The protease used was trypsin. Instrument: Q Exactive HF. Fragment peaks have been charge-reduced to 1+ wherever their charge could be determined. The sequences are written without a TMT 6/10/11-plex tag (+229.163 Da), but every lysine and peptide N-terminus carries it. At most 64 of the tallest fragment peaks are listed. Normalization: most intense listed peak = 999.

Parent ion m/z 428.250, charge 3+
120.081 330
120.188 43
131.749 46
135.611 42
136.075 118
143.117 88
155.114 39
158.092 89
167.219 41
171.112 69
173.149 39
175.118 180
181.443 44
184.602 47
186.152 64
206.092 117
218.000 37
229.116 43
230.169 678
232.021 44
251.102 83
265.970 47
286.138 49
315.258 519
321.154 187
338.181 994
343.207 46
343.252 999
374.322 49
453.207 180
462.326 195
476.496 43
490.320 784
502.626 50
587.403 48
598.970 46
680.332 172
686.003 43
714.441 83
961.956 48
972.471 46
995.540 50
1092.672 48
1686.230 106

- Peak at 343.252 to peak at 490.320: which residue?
  A residue mass of 147.068, that of phenylalanine (F), matches the observed gap of 147.068.

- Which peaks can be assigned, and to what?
  y1 = 175.118, y2 = 338.181, y3 = 453.207, y6 = 680.332, b1 = 343.252, b2 = 490.320, y1-NH3 = 158.092, y2-NH3 = 321.154, a1 = 315.258, a2 = 462.326, internal IG-CO = 143.117, internal IG = 171.112, internal LD = 229.116, internal GLD = 286.138, F immonium = 120.081, Y immonium = 136.075, tag ion = 230.169

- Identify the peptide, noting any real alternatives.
  LFIGGLDYR [0.99]

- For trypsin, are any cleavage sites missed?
  No, none.

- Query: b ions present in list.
  b1 and b2.

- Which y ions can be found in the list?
  y1, y2, y3 and y6.